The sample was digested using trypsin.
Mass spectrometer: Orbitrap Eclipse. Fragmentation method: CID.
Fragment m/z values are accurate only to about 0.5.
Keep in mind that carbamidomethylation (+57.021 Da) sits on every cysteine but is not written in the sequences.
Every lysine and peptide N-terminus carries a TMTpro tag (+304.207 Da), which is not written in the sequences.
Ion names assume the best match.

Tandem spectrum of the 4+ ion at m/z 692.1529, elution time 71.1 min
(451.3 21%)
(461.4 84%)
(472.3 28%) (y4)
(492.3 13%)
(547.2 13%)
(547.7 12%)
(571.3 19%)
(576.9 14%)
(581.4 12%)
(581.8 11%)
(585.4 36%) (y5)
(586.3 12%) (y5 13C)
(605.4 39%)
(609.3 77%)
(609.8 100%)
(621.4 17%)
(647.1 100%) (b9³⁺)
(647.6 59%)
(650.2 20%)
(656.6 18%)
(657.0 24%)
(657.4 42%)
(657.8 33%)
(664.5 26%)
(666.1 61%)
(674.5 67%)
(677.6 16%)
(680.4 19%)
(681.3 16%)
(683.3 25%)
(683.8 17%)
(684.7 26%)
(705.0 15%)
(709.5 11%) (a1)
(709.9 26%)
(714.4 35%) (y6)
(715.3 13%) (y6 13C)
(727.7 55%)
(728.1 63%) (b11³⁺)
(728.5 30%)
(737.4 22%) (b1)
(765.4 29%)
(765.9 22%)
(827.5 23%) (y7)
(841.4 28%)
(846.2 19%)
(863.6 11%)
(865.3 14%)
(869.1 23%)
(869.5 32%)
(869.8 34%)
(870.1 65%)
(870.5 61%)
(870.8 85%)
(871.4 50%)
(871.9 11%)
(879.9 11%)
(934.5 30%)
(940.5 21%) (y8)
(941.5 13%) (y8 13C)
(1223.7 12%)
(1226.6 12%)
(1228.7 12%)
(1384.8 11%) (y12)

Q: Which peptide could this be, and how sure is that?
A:
* KKPDEEADLLELPAER	confident

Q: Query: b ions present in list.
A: b1, b9 and b11.